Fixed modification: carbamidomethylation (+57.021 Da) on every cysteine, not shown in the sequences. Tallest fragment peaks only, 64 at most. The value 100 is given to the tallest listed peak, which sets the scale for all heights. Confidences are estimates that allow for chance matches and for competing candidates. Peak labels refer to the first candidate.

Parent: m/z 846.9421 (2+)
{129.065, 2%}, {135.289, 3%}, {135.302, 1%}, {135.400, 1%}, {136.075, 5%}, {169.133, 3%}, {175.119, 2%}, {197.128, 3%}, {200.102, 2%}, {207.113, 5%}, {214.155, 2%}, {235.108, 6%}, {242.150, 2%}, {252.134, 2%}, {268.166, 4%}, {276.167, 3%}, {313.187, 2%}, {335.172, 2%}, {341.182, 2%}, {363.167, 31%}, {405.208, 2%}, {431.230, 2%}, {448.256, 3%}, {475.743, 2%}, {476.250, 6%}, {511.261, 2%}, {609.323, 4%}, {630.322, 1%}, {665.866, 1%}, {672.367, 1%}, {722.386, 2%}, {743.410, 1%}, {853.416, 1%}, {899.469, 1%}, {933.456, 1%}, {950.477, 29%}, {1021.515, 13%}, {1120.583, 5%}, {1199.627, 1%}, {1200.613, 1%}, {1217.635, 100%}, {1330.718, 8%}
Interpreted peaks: 136.075 (immonium Y), 169.133 (internal-PV-CO), 175.119 (y1), 197.128 (internal-PV), 200.102 (internal-AQ), 207.113 (a2), 214.155 (internal-QL-CO), 235.108 (b2), 242.150 (internal-QL), 268.166 (internal-PVA), 276.167 (y2), 313.187 (internal-AQL), 335.172 (a3), 363.167 (b3), 405.208 (y3), 448.256 (a4), 475.743 (y8++), 476.250 (b4), 511.261 (y9++), 609.323 (y11++), 665.866 (y12++), 672.367 (b6), 722.386 (y6), 743.410 (b7), 853.416 (y7), 933.456 (y8-NH3), 950.477 (y8), 1021.515 (y9), 1120.583 (y10), 1199.627 (y11-H2O), 1200.613 (y11-NH3), 1217.635 (y11), 1330.718 (y12)
Best candidate: YAQLPVAPMGFIETR (confidence 99%)
Theoretical neutral mass: 1691.8705 Da
Error: -0.5 ppm
Intensity explained: 94%
Backbone bonds with an ion: 11 of 14
From protein: Homoserine dehydrogenase (hom, P9WPX1)
Location: 340-354
Observed mass: 1691.870 Da
Order taken from the database: Y1-A2, G10-I12

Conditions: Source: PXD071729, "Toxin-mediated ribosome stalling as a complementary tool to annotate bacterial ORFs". Organism of origin: Mycobacterium tuberculosis H37Rv. Enzyme: trypsin. For these measurements the instrument was Orbitrap Eclipse.